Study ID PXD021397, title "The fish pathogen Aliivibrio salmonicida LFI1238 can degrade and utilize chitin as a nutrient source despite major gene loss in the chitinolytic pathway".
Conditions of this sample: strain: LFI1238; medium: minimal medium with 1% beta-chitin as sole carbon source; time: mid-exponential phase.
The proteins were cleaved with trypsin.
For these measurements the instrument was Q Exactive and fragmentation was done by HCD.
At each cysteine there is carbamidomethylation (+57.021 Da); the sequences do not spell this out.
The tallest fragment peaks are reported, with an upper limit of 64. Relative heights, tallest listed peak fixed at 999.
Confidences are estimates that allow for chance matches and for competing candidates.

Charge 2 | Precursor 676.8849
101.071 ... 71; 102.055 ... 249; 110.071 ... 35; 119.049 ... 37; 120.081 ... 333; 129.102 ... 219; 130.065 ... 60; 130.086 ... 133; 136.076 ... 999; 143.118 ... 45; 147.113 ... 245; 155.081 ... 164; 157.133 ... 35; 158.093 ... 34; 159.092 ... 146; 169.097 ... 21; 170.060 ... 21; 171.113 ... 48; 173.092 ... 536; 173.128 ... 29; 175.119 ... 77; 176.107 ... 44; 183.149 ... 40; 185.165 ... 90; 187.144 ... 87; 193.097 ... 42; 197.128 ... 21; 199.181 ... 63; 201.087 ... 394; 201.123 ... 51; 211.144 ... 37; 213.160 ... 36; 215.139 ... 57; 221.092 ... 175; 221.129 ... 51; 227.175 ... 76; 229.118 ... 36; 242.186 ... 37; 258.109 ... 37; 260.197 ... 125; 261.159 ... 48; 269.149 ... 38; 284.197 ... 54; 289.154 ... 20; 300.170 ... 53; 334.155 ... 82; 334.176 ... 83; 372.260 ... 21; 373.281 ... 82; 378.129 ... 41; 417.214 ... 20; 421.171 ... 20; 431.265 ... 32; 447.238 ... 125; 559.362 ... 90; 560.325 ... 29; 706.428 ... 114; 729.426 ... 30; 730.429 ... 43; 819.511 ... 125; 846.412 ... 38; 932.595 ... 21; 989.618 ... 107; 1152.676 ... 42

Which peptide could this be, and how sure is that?
AEYGLLFWLLK
Assignment confidence: secure, 99%

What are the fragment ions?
{"imm E": 102.055, "imm F": 120.081, "y1-18": 129.102, "y1-17": 130.086, "imm Y": 136.076, "internal GL-28": 143.118, "y1": 147.113, "imm W": 159.092, "internal GL": 171.113, "a2": 173.092, "internal YG-28": 193.097, "internal LL-28": 199.181, "b2": 201.087, "internal YG": 221.092, "internal LL": 227.175, "y2-18": 242.186, "y2": 260.197, "internal LF": 261.159, "internal GLL": 284.197, "internal WL": 300.170, "internal FW": 334.155, "internal YGL": 334.176, "y3": 373.281, "b4": 421.171, "internal GLLF": 431.265, "internal LFW": 447.238, "y4": 559.362, "internal LLFW": 560.325, "y5": 706.428, "y6": 819.511, "y7": 932.595, "y8": 989.618, "y9": 1152.676}